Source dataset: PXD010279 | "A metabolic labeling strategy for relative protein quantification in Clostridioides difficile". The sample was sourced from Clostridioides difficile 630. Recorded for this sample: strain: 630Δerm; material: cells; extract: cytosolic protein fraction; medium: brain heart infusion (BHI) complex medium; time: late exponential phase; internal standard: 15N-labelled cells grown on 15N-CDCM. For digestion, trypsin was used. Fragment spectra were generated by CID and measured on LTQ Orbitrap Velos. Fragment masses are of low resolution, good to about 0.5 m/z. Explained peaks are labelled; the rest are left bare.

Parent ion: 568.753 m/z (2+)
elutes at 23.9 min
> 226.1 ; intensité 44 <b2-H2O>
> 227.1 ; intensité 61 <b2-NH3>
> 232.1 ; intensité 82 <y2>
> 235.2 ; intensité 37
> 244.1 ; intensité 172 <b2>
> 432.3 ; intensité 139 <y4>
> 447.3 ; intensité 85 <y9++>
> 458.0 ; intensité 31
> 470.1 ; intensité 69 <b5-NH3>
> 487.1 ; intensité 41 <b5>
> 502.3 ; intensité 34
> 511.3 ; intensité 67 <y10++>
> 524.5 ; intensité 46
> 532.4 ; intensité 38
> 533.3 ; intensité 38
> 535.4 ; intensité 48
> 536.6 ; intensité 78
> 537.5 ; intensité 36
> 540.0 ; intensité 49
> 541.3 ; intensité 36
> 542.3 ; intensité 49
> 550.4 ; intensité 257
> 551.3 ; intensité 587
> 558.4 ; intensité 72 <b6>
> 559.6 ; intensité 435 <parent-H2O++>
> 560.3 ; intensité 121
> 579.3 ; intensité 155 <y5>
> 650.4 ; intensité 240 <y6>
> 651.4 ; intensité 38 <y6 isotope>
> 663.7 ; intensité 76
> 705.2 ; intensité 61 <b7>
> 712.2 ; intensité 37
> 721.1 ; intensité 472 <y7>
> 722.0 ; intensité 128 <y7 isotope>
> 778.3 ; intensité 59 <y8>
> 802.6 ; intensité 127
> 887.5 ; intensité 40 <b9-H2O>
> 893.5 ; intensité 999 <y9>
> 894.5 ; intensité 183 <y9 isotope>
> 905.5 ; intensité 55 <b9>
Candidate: DQN(+0.98)GAAM(+15.99)SLGR
Certainty: high
Could also be: n/a
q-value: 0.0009; Source protein: Formate acetyltransferase (plfB, Q189V5); Taxon: Clostridioides difficile